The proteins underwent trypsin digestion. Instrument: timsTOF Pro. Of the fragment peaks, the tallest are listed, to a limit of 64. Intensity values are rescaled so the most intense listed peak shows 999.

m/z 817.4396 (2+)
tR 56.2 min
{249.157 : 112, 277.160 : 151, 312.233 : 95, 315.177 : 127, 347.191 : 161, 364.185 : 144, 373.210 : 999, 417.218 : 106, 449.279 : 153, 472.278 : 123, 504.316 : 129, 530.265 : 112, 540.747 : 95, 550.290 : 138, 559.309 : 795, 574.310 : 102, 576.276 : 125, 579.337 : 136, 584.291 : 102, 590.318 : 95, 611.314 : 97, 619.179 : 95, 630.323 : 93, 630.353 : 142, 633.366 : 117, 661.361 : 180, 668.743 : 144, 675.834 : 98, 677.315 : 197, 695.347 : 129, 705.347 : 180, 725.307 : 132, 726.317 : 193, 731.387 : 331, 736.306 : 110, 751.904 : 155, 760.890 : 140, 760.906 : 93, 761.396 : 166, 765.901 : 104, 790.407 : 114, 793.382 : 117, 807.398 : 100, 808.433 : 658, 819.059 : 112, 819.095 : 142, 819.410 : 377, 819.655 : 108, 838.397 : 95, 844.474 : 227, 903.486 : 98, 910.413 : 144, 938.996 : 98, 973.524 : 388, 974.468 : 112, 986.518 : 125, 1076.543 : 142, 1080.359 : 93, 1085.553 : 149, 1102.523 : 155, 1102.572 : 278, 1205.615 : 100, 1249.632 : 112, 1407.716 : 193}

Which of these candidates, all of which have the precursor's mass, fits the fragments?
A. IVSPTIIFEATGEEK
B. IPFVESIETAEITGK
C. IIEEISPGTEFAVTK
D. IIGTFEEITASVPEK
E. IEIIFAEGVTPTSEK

It's D: IIGTFEEITASVPEK. Matching b and y ions: 2 for A, 1 for B, 2 for C, 15 for D and 2 for E.

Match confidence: 0.99
Annotation: y3 at 373.210; y4 at 472.278; y5 at 559.309; y6 at 630.353; a6 at 633.366; b6 at 661.361; y12 2+ at 675.834; y13-H2O 2+ at 695.347; y7 at 731.387; y14-H2O 2+ at 751.904; y14 2+ at 760.890; y14 2+ M+1 at 761.396; b7 at 790.407; parent-H2O 2+ at 808.433; y8 at 844.474; b8 at 903.486; y9 at 973.524; b9-H2O at 986.518; y10-NH3 at 1085.553; y10 at 1102.572; y11 at 1249.632; y13 at 1407.716